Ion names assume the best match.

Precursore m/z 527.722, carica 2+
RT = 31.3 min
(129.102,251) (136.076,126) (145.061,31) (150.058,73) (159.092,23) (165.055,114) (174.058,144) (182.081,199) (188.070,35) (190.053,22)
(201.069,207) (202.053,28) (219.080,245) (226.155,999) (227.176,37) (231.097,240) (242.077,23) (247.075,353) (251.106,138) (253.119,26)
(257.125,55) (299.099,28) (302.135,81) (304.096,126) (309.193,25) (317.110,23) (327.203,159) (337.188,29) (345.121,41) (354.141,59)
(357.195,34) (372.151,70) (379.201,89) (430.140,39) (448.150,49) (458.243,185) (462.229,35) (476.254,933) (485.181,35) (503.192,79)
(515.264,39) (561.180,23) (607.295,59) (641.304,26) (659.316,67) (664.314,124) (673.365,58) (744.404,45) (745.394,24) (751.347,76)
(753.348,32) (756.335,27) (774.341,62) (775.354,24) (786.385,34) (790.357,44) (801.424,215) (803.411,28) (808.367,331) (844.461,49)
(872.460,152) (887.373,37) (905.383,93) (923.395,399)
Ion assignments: 145.061 int GS | 150.058 y1 | 219.080 a2 | 226.155 int PK | 247.075 b2 | 251.106 y2 | 304.096 b3 | 309.193 int PKT-H2O | 317.110 int DGSG | 327.203 int PKT | 357.195 int MPK | 379.201 y3 | 430.140 b5-H2O | 448.150 b5 | 458.243 y4-H2O | 476.254 y4 | 561.180 b6-H2O | 607.295 y5 | 664.314 y6 | 751.347 y7 | 790.357 y8-H2O | 808.367 y8 | 887.373 b9-H2O | 905.383 b9 | 923.395 y9
Best hit: MDGSGMPKTM
Conf.: confident
Other possibilities: n/a
PTMs: none | Chemical formula: C41H71N11O15S3 | Explained intensity: 62% | Bonds covered: 9 of 9 | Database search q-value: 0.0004 | From protein: Calcium/calmodulin-dependent protein kinase type II subunit delta (CAMK2D, Q13557) | Cleavage: one end was not made by the enzyme

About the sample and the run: Species sampled: Homo sapiens. Cleavage enzyme: chymotrypsin. Spectra were acquired by HCD fragmentation; the instrument was Orbitrap Eclipse.